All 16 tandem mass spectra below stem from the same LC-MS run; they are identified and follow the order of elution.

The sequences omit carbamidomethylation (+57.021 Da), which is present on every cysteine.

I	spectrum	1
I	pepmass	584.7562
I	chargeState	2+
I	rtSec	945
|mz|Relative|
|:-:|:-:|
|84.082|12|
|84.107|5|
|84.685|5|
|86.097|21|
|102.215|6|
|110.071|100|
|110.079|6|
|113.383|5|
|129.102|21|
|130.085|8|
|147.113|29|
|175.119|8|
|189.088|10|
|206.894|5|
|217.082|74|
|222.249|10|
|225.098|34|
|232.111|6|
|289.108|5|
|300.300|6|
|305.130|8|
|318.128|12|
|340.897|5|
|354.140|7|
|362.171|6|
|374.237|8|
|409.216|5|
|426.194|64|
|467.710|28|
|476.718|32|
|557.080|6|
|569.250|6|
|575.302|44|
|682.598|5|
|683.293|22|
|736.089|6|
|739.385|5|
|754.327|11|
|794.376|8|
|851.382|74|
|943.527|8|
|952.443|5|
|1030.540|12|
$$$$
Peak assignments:
175.12  y1
189.09  a2
217.08  b2
318.13  b3
409.22  y3
426.19  y7++
467.71  y8-H2O++
476.72  y8++
569.25  y4
683.29  y5
754.33  y6
851.38  y7
Assignment: TDTPANCYAR - 99%
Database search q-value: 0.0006
Taxon: Psylliodes chrysocephalus
Residues whose order the peaks leave open: T1-D2, Y8-A9

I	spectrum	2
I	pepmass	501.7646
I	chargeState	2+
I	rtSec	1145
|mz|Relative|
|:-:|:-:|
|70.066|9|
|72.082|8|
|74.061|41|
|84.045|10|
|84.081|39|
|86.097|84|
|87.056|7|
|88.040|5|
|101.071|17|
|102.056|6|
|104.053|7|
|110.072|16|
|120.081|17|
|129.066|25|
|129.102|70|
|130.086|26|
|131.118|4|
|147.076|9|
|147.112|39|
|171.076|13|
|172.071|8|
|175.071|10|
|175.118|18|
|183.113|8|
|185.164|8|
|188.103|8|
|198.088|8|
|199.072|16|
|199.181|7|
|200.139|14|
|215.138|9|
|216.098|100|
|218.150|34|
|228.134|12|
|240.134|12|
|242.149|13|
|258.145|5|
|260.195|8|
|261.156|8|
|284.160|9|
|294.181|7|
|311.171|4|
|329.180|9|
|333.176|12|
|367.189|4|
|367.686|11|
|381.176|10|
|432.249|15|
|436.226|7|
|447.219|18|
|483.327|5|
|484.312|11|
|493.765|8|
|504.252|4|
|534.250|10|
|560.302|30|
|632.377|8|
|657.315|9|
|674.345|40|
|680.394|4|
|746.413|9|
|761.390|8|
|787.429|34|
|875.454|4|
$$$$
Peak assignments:
74.06  a1
84.08  immonium K-NH3
86.10  immonium L/I
87.06  immonium N
88.04  immonium D
129.10  y1-H2O
130.09  y1-NH3
147.11  y1
188.10  a2
198.09  b2-H2O
199.07  b2-NH3
200.14  y2-H2O
216.10  b2
218.15  y2
228.13  internal NL
311.17  b3-H2O
329.18  b3
333.18  y3
447.22  y4
560.30  y5
657.32  y6-NH3
674.35  y6
787.43  y7
Assignment: TNLNLNDAK - 99%
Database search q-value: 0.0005
Taxon: Psylliodes chrysocephalus
Residues whose order the peaks leave open: T1-N2

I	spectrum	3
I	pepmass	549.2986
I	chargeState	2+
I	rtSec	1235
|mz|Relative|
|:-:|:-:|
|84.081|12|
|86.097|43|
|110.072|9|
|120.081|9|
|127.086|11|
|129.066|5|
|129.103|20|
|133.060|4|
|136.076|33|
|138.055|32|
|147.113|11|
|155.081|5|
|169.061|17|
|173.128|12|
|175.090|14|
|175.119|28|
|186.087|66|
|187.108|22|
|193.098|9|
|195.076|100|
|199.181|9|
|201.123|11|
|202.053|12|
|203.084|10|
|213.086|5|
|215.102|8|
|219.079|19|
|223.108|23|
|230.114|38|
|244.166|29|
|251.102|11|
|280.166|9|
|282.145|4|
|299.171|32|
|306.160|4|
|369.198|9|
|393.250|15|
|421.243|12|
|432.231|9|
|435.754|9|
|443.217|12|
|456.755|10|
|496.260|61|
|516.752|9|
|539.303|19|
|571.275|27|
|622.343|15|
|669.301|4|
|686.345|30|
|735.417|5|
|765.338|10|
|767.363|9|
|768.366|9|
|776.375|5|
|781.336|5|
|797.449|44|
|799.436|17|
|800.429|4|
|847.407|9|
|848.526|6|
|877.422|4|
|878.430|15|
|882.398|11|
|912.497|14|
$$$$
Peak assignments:
86.10  immonium L/I
110.07  immonium H
169.06  b2-NH3
175.12  y1
186.09  b2
282.15  b3-NH3
299.17  b3
369.20  y3
456.76  y8++
539.30  y5
622.34  y6-CH4SO
669.30  y6-NH3
686.35  y6
799.44  y7
912.50  y8
Assignment: GQLIM[+15.9949]GIGHR - 99%
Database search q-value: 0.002
Taxon: Psylliodes chrysocephalus
Residues whose order the peaks leave open: G1-Q2, G6-I7, G8-H9

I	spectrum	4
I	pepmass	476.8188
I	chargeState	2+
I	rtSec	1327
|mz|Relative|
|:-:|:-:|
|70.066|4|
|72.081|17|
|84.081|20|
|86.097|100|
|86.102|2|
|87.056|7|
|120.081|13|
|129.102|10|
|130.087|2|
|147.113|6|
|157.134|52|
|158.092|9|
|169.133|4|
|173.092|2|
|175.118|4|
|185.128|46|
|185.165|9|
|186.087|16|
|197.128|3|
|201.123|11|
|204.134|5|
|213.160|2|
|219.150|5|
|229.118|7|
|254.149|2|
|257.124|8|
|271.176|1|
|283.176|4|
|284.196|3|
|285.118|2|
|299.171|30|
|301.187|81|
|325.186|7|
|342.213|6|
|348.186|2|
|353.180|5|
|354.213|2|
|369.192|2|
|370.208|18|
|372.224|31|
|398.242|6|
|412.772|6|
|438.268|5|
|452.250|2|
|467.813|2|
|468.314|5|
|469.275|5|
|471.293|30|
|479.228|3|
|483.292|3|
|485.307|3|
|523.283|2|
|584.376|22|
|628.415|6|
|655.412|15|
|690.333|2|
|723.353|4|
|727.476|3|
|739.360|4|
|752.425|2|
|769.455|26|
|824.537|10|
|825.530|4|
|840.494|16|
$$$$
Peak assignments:
70.07  immonium P
72.08  immonium V
84.08  immonium K-NH3
86.10  immonium L/I
158.09  y1-NH3
175.12  y1
204.13  b4-NH3++
271.18  y2-NH3
412.77  y7++
467.81  precursor-H2O++
628.42  y5
824.54  y7
Assignment: KPVVQILR - 95%
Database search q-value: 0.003
Taxon: Psylliodes chrysocephalus
Residues whose order the peaks leave open: P2-V3, V4-L7
Probable second peptide in the scan: IANAIVAPGK [z=2] - y1 147.11, b2 185.13, b3 299.17, y3 301.19, b4 370.21, y4 372.22, y5 471.29, b5 483.29, y6 584.38, y7 655.41, y8 769.46, y9 840.49

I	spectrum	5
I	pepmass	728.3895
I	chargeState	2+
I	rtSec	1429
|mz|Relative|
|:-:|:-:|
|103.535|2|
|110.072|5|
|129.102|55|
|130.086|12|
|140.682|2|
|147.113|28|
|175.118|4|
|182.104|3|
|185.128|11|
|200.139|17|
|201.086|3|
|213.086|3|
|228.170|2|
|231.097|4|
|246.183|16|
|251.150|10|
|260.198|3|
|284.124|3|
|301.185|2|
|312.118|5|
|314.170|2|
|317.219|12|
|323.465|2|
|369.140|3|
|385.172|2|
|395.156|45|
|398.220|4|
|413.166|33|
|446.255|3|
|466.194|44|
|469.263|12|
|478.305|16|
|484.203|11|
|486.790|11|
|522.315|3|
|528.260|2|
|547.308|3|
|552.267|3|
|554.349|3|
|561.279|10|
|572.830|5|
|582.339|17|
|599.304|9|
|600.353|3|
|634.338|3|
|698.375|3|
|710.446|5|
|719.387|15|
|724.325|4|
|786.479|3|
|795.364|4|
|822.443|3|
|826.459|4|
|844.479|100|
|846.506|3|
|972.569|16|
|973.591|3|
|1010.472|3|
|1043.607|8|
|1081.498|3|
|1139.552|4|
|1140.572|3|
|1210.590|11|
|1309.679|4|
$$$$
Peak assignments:
129.10  y1-H2O
130.09  y1-NH3
147.11  y1
200.14  internal AK
201.09  internal AE
213.09  internal ET-H2O
228.17  y2-H2O
231.10  internal ET
246.18  y2
284.12  a3
301.19  internal TAK
312.12  b3
317.22  y3
385.17  a4
395.16  b4-H2O
413.17  b4
446.26  y4
466.19  b5-H2O
484.20  b5
486.79  y9++
522.32  y10++
547.31  y5
561.28  b11-H2O++
572.83  y11++
599.30  internal PLSTEA
634.34  y6
719.39  precursor-H2O++
822.44  b8
826.46  y8-H2O
844.48  y8
972.57  y9
1043.61  y10
1139.55  b11
1210.59  b12
1309.68  b13
Assignment: [-17.0265]-QAETAKPLSTEAVK - 99%
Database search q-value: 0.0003
Taxon: Psylliodes chrysocephalus
Residues whose order the peaks leave open: Q1-E3, P7-L8

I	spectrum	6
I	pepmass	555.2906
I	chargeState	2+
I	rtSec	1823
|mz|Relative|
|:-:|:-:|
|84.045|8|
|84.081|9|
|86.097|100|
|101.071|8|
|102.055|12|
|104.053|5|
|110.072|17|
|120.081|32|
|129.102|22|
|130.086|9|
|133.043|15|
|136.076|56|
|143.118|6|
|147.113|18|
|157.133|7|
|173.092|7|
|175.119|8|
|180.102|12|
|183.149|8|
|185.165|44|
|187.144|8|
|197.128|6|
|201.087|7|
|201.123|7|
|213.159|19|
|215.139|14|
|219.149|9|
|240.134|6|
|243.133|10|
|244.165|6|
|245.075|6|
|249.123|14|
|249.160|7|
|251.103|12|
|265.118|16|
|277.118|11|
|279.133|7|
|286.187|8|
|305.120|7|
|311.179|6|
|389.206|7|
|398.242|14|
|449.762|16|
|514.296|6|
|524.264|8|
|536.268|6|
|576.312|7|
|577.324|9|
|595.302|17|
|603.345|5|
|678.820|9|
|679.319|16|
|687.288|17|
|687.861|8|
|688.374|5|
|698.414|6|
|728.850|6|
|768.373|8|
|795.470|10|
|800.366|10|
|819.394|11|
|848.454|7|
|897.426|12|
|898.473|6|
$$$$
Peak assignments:
84.05  immonium E-H2O
84.08  immonium K-NH3
86.10  immonium L/I
102.06  immonium E
129.10  y1-H2O
130.09  y1-NH3
136.08  immonium Y
147.11  y1
185.17  a2
213.16  b2
768.37  y6
897.43  y7
Assignment: VLEYTDIEK - 90%
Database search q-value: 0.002
Residues whose order the peaks leave open: V1-L2, Y4-E8

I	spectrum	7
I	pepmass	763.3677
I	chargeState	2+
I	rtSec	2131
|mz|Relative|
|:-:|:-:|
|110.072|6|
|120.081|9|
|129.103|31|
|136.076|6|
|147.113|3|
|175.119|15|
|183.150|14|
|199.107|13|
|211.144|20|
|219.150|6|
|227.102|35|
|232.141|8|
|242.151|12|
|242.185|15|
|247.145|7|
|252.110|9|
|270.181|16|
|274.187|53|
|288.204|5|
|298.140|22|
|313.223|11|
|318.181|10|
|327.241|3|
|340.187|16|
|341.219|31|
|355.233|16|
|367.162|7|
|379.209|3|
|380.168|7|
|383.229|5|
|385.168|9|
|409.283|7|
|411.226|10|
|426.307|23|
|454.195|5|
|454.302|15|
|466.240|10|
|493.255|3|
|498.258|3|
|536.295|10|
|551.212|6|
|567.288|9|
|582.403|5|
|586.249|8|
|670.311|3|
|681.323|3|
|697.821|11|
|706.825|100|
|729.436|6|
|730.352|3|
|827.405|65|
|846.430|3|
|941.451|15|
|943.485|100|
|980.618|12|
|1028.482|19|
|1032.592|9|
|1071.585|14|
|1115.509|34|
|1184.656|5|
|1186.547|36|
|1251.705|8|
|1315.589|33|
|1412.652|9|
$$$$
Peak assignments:
120.08  immonium F
136.08  immonium Y
175.12  y1
183.15  a2
199.11  internal PE-CO
211.14  b2
227.10  internal PE
232.14  y2
298.14  internal PEA
340.19  b3
379.21  y3
383.23  a4
411.23  b4
466.24  y4
498.26  b5
567.29  y5
586.25  internal PEASSN
681.32  b7-H2O
697.82  y13-H2O++
706.83  y13++
730.35  y6
827.41  y7
941.45  y8
1028.48  y9
1115.51  y10
1186.55  y11
1315.59  y12
1412.65  y13
Assignment: IPEASSNPYTSFGR - 99%
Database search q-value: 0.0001
Taxon: Psylliodes chrysocephalus
Residues whose order the peaks leave open: none

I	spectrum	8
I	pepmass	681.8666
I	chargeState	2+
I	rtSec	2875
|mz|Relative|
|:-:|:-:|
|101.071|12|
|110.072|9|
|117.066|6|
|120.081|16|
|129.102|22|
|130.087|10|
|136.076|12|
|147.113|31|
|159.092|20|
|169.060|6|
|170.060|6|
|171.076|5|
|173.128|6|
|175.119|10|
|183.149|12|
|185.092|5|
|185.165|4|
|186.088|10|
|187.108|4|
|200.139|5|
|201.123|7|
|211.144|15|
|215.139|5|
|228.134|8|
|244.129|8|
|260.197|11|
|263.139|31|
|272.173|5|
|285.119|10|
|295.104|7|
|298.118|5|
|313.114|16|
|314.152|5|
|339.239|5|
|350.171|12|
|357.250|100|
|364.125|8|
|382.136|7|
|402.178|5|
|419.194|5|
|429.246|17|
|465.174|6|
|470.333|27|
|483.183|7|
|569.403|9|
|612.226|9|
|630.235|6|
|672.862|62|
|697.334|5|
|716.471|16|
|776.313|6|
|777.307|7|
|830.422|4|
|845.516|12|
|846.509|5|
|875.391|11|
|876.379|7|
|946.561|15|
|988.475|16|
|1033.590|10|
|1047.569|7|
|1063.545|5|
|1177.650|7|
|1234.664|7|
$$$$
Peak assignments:
101.07  a1
120.08  immonium F
129.10  y1-H2O
130.09  y1-NH3
147.11  y1
169.06  b2-NH3
183.15  internal LP-CO
186.09  b2
211.14  internal LP
260.20  y2
313.11  b4-NH3
339.24  y3-H2O
357.25  y3
470.33  y4
569.40  y5
630.24  b7-NH3
672.86  precursor-H2O++
716.47  y6
777.31  b8-NH3
845.52  y7
875.39  b9-H2O
876.38  b9-NH3
946.56  y8
988.48  b10-H2O
1033.59  y9
1177.65  y11
1234.66  y12
Assignment: QGGSSTEFVLPLK - 99%
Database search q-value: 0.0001
Taxon: Psylliodes chrysocephalus
Residues whose order the peaks leave open: G3-S4

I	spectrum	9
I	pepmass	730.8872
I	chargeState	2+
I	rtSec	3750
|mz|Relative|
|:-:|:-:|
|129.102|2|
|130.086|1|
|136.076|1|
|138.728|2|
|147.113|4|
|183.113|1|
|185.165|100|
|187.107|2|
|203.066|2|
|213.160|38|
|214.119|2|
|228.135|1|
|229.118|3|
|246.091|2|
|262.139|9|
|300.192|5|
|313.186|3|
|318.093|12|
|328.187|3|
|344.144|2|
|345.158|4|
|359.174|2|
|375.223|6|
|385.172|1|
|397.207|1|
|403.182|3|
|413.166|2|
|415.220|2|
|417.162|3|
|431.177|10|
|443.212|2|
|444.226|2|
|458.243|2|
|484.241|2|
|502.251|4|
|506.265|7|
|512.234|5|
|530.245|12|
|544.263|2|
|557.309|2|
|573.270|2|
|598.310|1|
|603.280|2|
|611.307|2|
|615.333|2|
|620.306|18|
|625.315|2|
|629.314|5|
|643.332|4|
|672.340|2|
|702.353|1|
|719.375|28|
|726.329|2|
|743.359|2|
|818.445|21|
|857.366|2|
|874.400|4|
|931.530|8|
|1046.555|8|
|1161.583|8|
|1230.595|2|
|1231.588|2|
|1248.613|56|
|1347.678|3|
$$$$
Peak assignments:
129.10  y1-H2O
130.09  y1-NH3
147.11  y1
185.17  a2
187.11  internal VS
203.07  internal SD
213.16  b2
214.12  internal VN
229.12  internal DL
246.09  internal NM
262.14  y2
300.19  b3
313.19  internal VVN
318.09  internal SDD
328.19  internal DLV
344.14  internal DDL
345.16  internal VNM
359.17  internal NMI
375.22  y3
397.21  b4-H2O
415.22  b4
417.16  internal VSDD
431.18  internal SDDL
443.21  internal DDLV
444.23  internal VVNM
458.24  internal VNMI
502.25  a5
506.27  y4
512.23  b5-H2O
530.25  b5
603.28  y5-NH3
615.33  a6
620.31  y5
625.32  b6-H2O
643.33  b6
702.35  y6-NH3
719.38  y6
818.45  y7
931.53  y8
1046.56  y9
1161.58  y10
1230.60  y11-H2O
1231.59  y11-NH3
1248.61  y11
1347.68  y12
Assignment: LVSDDLVVNMIDK - 99%
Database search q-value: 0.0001
Taxon: Psylliodes chrysocephalus
Residues whose order the peaks leave open: none

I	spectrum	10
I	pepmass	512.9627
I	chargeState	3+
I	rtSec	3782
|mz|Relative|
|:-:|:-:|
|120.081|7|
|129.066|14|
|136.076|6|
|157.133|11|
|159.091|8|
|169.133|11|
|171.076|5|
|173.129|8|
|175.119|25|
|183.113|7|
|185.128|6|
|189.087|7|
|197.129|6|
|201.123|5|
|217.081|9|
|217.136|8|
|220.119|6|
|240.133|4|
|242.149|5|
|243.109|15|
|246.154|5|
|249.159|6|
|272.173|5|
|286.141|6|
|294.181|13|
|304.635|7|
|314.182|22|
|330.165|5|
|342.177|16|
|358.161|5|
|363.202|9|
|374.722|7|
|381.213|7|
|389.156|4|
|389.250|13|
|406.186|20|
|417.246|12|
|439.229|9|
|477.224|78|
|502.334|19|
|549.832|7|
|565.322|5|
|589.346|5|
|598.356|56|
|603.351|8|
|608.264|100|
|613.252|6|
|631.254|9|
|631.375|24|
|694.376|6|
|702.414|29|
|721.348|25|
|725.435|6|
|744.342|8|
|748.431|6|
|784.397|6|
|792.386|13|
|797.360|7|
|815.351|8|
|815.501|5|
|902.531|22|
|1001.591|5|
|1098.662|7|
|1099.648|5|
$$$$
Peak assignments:
129.07  b2
175.12  y1
243.11  b4
294.18  internal VPP
314.18  a5
342.18  b5
381.21  internal PPVS
389.25  y3
439.23  b6
502.33  y4
549.83  y10++
589.35  y11-H2O++
598.36  y11++
631.38  y5
702.41  y6
815.50  y7
902.53  y8
1001.59  y9
1098.66  y10
Assignment: GAGGVPPVSLAEITLR - 99%
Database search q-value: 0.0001
Taxon: Psylliodes chrysocephalus
Residues whose order the peaks leave open: G1-A2, T14-L15

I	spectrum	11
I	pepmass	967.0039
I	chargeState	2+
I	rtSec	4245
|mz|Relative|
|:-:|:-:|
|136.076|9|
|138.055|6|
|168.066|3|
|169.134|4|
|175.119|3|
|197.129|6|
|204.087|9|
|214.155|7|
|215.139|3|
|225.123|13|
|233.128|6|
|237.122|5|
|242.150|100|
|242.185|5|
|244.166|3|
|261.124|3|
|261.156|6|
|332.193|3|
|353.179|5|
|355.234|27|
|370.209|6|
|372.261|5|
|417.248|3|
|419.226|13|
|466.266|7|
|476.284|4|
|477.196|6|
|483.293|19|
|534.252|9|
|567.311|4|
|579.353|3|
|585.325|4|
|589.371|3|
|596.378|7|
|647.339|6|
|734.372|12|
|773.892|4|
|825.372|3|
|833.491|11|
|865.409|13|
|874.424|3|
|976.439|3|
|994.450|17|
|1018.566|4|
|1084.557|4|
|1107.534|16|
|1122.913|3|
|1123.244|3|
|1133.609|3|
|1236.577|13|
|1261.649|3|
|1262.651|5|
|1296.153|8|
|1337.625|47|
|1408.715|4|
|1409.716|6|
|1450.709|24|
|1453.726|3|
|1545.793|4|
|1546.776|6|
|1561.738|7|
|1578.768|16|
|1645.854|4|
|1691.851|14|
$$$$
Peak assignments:
197.13  internal IT-H2O
214.16  a2
215.14  internal IT
225.12  b2-NH3
242.15  b2
261.16  y2
332.19  y3
355.23  b3
370.21  internal QIQ
419.23  y4
466.27  b4-NH3
483.29  b4
534.25  y5
579.35  b5-NH3
596.38  b5
647.34  y6
734.37  y7
865.41  y8
976.44  y9-H2O
994.45  y9
1107.53  y10
1236.58  y11
1337.63  y12
1450.71  y13
1561.74  y14-NH3
1578.77  y14
1691.85  y15
Assignment: LQIQITELEMSLDSANK - 99%
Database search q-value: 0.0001
Taxon: Psylliodes chrysocephalus
Residues whose order the peaks leave open: L1-Q2, N16-K17

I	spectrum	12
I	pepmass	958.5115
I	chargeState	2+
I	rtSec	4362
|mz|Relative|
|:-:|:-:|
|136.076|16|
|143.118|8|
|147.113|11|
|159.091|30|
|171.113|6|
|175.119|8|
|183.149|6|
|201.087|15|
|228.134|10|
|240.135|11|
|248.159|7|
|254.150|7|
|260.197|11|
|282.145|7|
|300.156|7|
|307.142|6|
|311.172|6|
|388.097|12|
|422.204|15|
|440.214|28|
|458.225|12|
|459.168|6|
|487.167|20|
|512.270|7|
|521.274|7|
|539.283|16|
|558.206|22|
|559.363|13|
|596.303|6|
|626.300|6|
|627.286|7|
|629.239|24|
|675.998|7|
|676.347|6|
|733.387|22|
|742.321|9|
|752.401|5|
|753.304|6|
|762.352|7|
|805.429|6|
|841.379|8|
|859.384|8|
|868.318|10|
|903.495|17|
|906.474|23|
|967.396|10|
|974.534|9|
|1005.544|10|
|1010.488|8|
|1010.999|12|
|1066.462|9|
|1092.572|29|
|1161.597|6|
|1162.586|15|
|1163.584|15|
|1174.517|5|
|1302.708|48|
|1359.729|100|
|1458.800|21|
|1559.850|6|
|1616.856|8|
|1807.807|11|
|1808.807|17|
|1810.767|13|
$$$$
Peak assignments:
143.12  internal AV-CO
171.11  internal AV
175.12  y1
201.09  b2
228.13  internal AVG
254.15  internal VGP
282.15  b3-H2O
300.16  b3
440.21  b5-H2O
458.23  b5
539.28  b6-H2O
596.30  b7-H2O
805.43  y7
906.47  y8
1005.54  y9
1092.57  y10
1302.71  y12
1359.73  y13
1458.80  y14
1559.85  y15
1616.86  y16
Assignment: EAVGTVGPISVTMDASLLR - 99%
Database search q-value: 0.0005
Taxon: Psylliodes chrysocephalus
Residues whose order the peaks leave open: E1-A2, P8-I9, M13-L18

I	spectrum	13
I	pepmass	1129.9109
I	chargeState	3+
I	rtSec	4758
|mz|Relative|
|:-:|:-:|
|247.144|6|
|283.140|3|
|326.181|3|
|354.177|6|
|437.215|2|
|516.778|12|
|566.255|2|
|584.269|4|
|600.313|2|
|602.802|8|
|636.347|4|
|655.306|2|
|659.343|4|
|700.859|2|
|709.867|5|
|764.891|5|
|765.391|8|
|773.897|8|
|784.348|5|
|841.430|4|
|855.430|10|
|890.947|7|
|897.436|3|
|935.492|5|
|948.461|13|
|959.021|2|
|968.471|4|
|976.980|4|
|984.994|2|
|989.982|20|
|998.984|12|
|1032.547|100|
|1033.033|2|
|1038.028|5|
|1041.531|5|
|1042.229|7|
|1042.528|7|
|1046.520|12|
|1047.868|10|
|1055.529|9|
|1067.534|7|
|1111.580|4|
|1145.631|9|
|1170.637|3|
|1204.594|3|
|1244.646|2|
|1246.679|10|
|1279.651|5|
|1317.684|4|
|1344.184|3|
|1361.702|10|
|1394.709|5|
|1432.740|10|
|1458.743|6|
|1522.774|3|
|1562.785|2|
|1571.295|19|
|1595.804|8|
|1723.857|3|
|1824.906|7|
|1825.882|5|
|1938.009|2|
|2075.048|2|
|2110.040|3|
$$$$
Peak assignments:
247.14  b2
283.14  internal PGAG
354.18  internal PGAGA
516.78  y9++
600.31  b7
636.35  y5
765.39  y6
935.49  y8
1032.55  y9
1038.03  y18++
1047.87  y30+++
1145.63  y10
1246.68  y11
1344.18  y24++
1361.70  y12
1394.71  y25++
1432.74  y13
1458.74  y27++
1522.77  y29++
1562.79  y30-NH3++
1571.30  y30++
1595.80  y14
1723.86  y15
1824.91  y16
1938.01  y17
2075.05  y18
Assignment: FVPGAGATEAELAVHLTQYADTLPGLEQYAVR - 99%
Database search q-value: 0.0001
Taxon: Psylliodes chrysocephalus
Residues whose order the peaks leave open: F1-V2, G4-A5, G6-A7, E9-V14, G25-L26, Q28-R32

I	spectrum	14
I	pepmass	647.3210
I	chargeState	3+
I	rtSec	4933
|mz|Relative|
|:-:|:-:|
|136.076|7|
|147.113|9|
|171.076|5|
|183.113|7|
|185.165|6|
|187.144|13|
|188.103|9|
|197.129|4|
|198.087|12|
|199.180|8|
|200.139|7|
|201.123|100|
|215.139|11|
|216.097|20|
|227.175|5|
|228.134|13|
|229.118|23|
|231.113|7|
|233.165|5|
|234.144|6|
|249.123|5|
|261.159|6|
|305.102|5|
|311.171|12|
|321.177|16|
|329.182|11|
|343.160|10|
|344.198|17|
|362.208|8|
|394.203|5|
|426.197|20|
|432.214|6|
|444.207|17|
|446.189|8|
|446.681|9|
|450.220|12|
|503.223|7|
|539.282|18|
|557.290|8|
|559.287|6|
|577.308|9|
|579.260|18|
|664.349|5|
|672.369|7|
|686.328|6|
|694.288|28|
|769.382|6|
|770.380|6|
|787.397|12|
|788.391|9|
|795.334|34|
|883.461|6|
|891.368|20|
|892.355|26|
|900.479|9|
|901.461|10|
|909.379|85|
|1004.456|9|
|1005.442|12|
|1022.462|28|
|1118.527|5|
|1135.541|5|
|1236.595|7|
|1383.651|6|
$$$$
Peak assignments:
147.11  y1
187.14  internal TI-CO
188.10  internal NT-CO
197.13  internal TI-H2O
198.09  internal NT-H2O
199.18  internal LI-CO
200.14  internal LN-CO
201.12  a2
215.14  internal TI
216.10  internal NT
227.18  internal LI
228.13  internal LN
229.12  b2
231.11  internal FT-H2O
233.17  internal IF-CO
234.14  y2
249.12  internal FT
261.16  internal IF
311.17  internal LNT-H2O
321.18  y3
329.18  internal LNT
343.16  b3
344.20  internal TIF-H2O
362.21  internal TIF
426.20  b4-H2O
444.21  b4
446.19  y8-H2O++
446.68  y8-NH3++
450.22  y4
503.22  y9-NH3++
539.28  b5-H2O
557.29  b5
579.26  y5
694.29  y6
787.40  b7-H2O
795.33  y7
891.37  y8-H2O
892.36  y8-NH3
900.48  b8-H2O
901.46  b8-NH3
909.38  y8
1004.46  y9-H2O
1005.44  y9-NH3
1022.46  y9
1118.53  y10-NH3
1135.54  y10
1236.60  y11
1383.65  y12
Assignment: DLNTIFTLINTDEESSK - 99%
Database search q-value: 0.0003
Taxon: Psylliodes chrysocephalus
Residues whose order the peaks leave open: D1-L2

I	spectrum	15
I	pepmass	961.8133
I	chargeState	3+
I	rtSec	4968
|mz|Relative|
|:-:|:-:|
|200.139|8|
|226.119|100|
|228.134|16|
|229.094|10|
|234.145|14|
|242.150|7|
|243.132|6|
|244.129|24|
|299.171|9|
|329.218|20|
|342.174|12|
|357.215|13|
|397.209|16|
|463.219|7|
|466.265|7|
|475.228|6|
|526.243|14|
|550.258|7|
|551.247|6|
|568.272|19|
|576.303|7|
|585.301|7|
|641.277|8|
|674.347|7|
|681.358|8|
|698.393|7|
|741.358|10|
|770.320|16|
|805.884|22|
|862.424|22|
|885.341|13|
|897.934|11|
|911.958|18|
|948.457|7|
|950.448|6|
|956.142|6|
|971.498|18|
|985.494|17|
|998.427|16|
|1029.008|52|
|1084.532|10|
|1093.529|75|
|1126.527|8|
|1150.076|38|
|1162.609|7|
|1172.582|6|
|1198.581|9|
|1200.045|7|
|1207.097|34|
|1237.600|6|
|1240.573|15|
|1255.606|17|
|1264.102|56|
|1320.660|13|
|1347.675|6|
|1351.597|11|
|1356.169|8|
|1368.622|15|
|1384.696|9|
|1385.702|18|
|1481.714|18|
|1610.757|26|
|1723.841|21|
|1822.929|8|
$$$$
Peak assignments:
200.14  internal LN-CO
226.12  b3-H2O
228.13  internal LN
229.09  internal NN
234.15  y2
242.15  internal IQ
243.13  internal LE
244.13  b3
299.17  internal ALN
329.22  a4
357.22  b4
397.21  y3
463.22  internal ESFV
526.24  y4
568.27  b6-NH3
585.30  b6
641.28  y5
681.36  b7-NH3
698.39  b7
741.36  y12++
770.32  y6
805.88  y13++
862.42  y14++
885.34  y7
911.96  y15++
956.14  precursor-NH3+++
985.49  y16++
998.43  y8
1029.01  y17++
1084.53  y18-H2O++
1093.53  y18++
1126.53  y9
1150.08  y19++
1198.58  y20-NH3++
1207.10  y20++
1240.57  y10
1255.61  y21-NH3++
1264.10  y21++
1320.66  y22++
1347.68  y23-NH3++
1351.60  y11-NH3
1356.17  y23++
1368.62  y11
1384.70  b13-H2O
1385.70  b13-NH3
1481.71  y12
1610.76  y13
1723.84  y14
1822.93  y15
Assignment: ATALNNLESFVIEIQNKLDEDEYSK - 99%
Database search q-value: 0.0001
Taxon: Psylliodes chrysocephalus
Residues whose order the peaks leave open: A1-T2, S24-K25

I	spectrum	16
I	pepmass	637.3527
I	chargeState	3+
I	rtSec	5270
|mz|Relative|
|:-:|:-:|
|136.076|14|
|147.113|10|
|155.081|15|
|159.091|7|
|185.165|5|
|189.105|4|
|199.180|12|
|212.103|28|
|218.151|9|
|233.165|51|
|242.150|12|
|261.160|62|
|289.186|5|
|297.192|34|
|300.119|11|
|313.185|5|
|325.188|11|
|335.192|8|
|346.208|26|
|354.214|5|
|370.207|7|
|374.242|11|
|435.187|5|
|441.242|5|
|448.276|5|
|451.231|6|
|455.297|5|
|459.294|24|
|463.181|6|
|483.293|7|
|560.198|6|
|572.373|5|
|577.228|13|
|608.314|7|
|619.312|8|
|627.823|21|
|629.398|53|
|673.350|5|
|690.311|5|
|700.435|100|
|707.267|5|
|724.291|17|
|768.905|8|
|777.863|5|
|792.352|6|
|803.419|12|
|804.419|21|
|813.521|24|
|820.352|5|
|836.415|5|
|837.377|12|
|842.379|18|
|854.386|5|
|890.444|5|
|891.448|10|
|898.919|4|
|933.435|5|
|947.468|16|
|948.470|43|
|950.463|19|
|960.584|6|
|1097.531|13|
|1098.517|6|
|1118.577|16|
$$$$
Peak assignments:
136.08  immonium Y
147.11  y1
218.15  y2
233.17  a2
242.15  internal IAG
261.16  b2
289.19  y3
300.12  internal PSD
313.19  internal IGAA
346.21  y4
374.24  b3
459.29  y5
463.18  internal PSDY
572.37  y6
577.23  internal PSDYN
629.40  y7
673.35  b6
700.44  y8
724.29  internal PSDYNF
768.91  y15++
813.52  y9
836.42  b7
933.44  b8-NH3
950.46  b8
960.58  y10
1097.53  b9
Assignment: FLLPSDYNFIAGIIGAAK - 99%
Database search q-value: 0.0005
Taxon: Psylliodes chrysocephalus
Residues whose order the peaks leave open: F1-L2, P4-D6

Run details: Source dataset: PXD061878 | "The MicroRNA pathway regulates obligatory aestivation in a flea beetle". Sample from Psylliodes chrysocephalus. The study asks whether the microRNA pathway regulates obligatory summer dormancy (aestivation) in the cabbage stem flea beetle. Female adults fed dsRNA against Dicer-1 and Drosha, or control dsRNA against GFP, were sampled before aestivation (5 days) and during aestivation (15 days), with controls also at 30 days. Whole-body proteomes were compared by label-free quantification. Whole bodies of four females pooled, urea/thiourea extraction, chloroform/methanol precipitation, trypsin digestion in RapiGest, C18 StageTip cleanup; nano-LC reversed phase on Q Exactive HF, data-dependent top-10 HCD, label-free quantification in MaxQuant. Digested with trypsin. Fragmentation | HCD.